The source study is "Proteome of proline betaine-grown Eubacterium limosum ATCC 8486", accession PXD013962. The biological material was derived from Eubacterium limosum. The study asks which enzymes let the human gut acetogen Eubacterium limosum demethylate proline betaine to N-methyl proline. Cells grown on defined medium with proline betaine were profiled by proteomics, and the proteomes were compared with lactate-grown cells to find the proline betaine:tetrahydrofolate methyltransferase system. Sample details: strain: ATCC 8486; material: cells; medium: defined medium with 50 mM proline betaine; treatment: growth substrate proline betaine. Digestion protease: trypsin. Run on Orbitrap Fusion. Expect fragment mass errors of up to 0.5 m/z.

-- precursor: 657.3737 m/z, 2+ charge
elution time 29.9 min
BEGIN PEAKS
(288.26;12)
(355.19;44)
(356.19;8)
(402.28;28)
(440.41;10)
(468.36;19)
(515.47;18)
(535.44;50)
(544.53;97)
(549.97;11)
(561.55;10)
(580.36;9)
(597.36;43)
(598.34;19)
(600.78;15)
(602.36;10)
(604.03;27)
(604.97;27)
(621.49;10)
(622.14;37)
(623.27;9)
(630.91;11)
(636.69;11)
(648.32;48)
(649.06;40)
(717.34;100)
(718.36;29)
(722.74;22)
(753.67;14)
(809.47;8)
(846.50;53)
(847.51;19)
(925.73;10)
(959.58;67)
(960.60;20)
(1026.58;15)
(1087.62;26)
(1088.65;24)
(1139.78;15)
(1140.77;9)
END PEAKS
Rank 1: LIQLEN[+0.9840]SINIR, very high, 98%
Error: -1.7 ppm; Bonds covered: 10 of 10; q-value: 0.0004; Measured neutral mass: 1312.733 Da; Order not fixed by the main ion series: none
Fragment ions: 288.26 is y2 | 355.19 is b3 | 356.19 is b3 isotope | 402.28 is y3 | 440.41 is a4 | 468.36 is b4 | 515.47 is y4 | 535.44 is y9-18^2+ | 544.53 is y9^2+ | 580.36 is b5-17 | 597.36 is b5 | 598.34 is b5 isotope | 600.78 is y10^2+ | 602.36 is y5 | 648.32 is prec-18^2+ | 717.34 is y6 | 718.36 is y6 isotope | 846.50 is y7 | 847.51 is y7 isotope | 959.58 is y8 | 960.60 is y8 isotope | 1026.58 is b9 | 1087.62 is y9 | 1139.78 is b10 | 1140.77 is b10 isotope